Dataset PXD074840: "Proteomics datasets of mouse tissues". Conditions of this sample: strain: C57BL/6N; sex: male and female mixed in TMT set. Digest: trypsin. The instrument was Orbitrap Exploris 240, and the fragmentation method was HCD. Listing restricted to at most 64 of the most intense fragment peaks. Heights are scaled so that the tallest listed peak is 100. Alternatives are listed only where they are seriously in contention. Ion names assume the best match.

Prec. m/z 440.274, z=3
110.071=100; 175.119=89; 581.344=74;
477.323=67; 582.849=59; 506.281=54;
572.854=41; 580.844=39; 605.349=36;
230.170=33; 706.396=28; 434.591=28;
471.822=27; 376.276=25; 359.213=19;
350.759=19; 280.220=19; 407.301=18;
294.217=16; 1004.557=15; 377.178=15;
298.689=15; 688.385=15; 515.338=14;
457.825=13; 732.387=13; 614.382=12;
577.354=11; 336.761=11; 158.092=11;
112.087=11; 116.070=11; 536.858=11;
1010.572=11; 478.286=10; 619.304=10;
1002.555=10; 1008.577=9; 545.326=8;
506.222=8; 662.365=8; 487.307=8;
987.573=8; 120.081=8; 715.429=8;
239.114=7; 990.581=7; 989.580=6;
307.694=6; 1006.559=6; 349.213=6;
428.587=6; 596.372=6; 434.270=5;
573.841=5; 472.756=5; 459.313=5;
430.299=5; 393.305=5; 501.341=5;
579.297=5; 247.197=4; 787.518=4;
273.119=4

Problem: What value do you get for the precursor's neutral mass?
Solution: 1317.800 Da [(m/z − 1.00728) × 3].

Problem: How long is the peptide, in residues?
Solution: Number of residues: 7.

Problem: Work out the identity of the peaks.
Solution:
| m/z | ion |
|---|---|
| 175.119 | y(1)+ |
| 572.854 | b(6)++ |
| 230.170 | whole tag |
| 471.822 | b(4)++ |
| 350.759 | b(2)++ |
| 407.301 | b(3)++ |
| 294.217 | b(1)++ |
| 377.178 | y(3)+ |
| 515.338 | b(5)++ |
| 732.387 | y(6)+ |
| 158.092 | y(1)-NH3+ |
| 112.087 | immonium R-NH3 |
| 619.304 | y(5)+ |
| 506.222 | y(4)+ |
| 434.270 | p-H2O+++ |
| 273.119 | y(2)-NH3+ |

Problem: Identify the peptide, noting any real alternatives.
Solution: (tmt)-K(tmt)ILESDR (prob. 0.99)
Likely co-fragmented peptide: (tmt)-EFVTHTK(tmt) (3+), giving y(1)+ 376.276, y(2)+ 477.323, b(2)+ 506.281, b(3)+ 605.349, y(3)+ 614.382, b(4)+ 706.396, y(4)+ 715.429